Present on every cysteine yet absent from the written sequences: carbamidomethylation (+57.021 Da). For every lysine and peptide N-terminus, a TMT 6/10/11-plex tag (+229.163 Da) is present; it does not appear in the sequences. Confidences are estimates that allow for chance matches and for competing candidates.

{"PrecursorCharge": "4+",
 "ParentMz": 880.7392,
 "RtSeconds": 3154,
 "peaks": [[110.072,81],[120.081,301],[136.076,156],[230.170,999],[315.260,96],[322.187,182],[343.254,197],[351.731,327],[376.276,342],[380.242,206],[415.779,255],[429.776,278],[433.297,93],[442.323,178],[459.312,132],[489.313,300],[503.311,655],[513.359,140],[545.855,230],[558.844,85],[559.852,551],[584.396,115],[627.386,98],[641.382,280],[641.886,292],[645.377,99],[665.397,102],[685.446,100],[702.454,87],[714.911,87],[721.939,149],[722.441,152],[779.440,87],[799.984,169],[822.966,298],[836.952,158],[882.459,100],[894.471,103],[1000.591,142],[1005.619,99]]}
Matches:
1) KDGVFLYFEDNAGVIVNNKGEM[+15.9949]K	0.90
Mods: oxidation on M22; Theoretical neutral mass: 3518.9255 Da; Precursor error: +0.6 ppm; Explained intensity: 60%; Cleavages seen: 10 of 22; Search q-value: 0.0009; Protein match: Large ribosomal subunit protein uL14 (Rpl23, P62830); Taxon: Mus musculus; Neutral mass: 3518.928 Da; Residues whose order the peaks leave open: K1-D2, N11-M22
Assigned peaks:
* 376.276 = y1
* 702.454 = b2
* 351.731 = b2(2+)
* 380.242 = b3(2+)
* 429.776 = b4(2+)
* 1005.619 = b5
* 503.311 = b5(2+)
* 559.852 = b6(2+)
* 641.382 = b7(2+)
* 714.911 = b8(2+)
* 779.440 = b9(2+)
* 836.952 = b10(2+)
* 459.312 = y2-CH4SO
* 645.377 = y4-CH4SO
* 120.081 = immonium F
* 136.076 = immonium Y
* 230.170 = intact tag
* 641.886 = b7(2+) M+1

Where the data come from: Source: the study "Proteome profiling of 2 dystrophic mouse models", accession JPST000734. This one is from Mus musculus. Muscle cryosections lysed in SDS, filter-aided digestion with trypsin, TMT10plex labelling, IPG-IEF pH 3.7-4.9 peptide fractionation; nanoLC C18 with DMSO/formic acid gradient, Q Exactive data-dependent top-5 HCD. Experimental condition: strain: C57BL/6 background; material: tibialis anterior muscle; health: mixed: healthy and Duchenne muscular dystrophy models; multiplexed genotypes: wild type, mdx, mdx52 (3 mice each); fraction: IEF fraction 68. The peptides result from digestion with trypsin. Mass spectrometer Q Exactive, fragmentation HCD.